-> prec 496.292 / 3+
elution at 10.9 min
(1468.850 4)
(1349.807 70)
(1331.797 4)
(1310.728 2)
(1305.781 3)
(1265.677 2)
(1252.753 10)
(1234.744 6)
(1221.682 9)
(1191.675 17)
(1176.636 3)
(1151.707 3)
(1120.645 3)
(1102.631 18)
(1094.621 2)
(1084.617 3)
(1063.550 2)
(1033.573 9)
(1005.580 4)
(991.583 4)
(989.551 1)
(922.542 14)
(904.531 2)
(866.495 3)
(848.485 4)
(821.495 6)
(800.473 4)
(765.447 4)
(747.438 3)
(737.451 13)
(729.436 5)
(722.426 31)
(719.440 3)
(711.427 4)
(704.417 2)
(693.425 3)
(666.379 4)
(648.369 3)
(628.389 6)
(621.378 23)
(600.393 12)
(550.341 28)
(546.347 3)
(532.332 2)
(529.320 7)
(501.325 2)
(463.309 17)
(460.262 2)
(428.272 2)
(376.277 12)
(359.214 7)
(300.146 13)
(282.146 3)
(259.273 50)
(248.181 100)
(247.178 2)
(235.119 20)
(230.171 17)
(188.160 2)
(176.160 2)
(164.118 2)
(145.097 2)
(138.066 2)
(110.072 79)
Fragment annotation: 110.072: H immonium | 722.426: y5 | 550.341: y3 | 621.378: y4 | 1102.631: y9-H2O | 230.171: intact tag | 463.309: y2 | 922.542: y7 | 737.451: a5 | 376.277: y1 | 821.495: y6 | 1005.580: y8-H2O | 848.485: b6-H2O | 765.447: b5 | 666.379: b4 | 648.369: b4-H2O | 866.495: b6 | 1120.645: y9 | 747.438: b5-H2O | 704.417: y5-H2O | 460.262: b7-H2O 2+ | 532.332: y3-H2O | 904.531: y7-H2O
Likeliest peptide: [TMT6plex]-HPTTVTASSK[TMT6plex] (confidence 99%)
Cleavages seen: 8 of 9 | Protein match: Glycerol-3-phosphate dehydrogenase [NAD(P)+] (gpsA, P46919) | Residues: 148-157 | Species: Bacillus subtilis

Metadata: organism=Bacillus subtilis PY79. Sample conditions: strain: PY79; material: mature spores; extract: high pH reversed-phase peptide fraction; fraction: 5. The proteins underwent trypsin digestion. MS/MS acquired on Orbitrap Fusion.